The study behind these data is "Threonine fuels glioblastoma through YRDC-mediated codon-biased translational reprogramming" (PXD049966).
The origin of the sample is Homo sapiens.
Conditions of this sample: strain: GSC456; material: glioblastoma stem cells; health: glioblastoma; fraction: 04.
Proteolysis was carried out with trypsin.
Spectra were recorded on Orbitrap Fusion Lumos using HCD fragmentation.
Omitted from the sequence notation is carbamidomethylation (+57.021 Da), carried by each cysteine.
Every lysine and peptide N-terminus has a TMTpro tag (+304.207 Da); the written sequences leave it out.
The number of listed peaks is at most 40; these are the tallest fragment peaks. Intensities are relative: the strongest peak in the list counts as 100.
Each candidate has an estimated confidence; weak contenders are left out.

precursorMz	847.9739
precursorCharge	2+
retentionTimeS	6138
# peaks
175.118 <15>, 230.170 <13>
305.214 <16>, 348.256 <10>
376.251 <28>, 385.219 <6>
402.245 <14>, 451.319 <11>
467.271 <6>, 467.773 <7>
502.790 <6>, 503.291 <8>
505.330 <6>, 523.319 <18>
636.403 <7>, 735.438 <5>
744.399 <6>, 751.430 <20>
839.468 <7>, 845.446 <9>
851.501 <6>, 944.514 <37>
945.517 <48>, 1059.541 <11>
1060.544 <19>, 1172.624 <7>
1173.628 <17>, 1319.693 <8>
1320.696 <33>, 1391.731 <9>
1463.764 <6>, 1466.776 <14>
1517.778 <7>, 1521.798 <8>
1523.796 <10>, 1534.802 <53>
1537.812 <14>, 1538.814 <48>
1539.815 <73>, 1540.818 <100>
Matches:
* AFIDVTAAAENIR 99%
PTMs: only the fixed ones
Backbone bonds with an ion: 8 of 12
Order taken from the database: A7-E10, N11-I12
Fragment annotation: y(1)+ = 175.118, cleaved tag = 305.214, a(1)+ = 348.256, b(1)+ = 376.251, y(3)-NH3+ = 385.219, y(3)+ = 402.245, b(2)+ = 523.319, b(3)+ = 636.403, y(7)+ = 744.399, b(4)+ = 751.430, y(8)+ = 845.446, y(9)+ = 944.514, y(10)+ = 1059.541, y(11)+ = 1172.624, y(12)+ = 1319.693